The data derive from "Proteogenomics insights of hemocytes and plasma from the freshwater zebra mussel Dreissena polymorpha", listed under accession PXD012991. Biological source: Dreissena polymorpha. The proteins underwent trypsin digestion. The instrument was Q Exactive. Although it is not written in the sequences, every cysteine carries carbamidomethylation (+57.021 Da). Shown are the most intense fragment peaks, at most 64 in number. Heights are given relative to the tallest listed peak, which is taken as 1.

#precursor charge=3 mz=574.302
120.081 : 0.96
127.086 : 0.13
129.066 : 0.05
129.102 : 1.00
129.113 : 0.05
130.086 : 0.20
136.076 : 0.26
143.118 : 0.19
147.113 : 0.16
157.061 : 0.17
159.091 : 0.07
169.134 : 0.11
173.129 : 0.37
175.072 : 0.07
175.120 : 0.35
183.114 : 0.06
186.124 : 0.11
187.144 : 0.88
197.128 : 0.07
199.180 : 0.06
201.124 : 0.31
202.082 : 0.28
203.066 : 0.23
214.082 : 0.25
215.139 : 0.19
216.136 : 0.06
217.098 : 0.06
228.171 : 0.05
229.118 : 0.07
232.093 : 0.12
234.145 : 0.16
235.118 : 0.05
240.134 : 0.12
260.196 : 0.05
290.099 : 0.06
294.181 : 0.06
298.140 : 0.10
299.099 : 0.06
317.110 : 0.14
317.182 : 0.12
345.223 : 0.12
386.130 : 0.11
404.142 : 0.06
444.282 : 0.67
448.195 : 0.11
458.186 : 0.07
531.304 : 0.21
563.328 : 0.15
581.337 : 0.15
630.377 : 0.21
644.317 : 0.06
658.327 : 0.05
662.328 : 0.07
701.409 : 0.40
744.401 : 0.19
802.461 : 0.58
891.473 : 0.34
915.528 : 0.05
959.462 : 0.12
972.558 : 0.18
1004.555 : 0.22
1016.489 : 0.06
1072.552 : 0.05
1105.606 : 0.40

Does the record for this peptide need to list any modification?
No, there is none to report.

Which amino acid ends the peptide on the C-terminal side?
Lysine (K).

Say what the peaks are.
ion	m/z
y1	147.113
y2	234.145
y4	444.282
y5	581.337
y6	744.401
y7	891.473
y8	1004.555
y9	1105.606
b2	201.124
y1-H2O	129.102
y1-NH3	130.086
y2-H2O	216.136
y5-H2O	563.328
b2-H2O	183.114
b3-H2O	298.140
a2	173.129
SDS internal	290.099
DSN-H2O internal	299.099
DSN internal	317.110
SDSN internal	404.142
FYH internal	448.195
Imm-F	120.081
Imm-Y	136.076

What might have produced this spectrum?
{"ISDSNVTLFYHPLSK": "secure, 99%"}

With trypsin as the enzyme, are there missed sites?
No site was missed.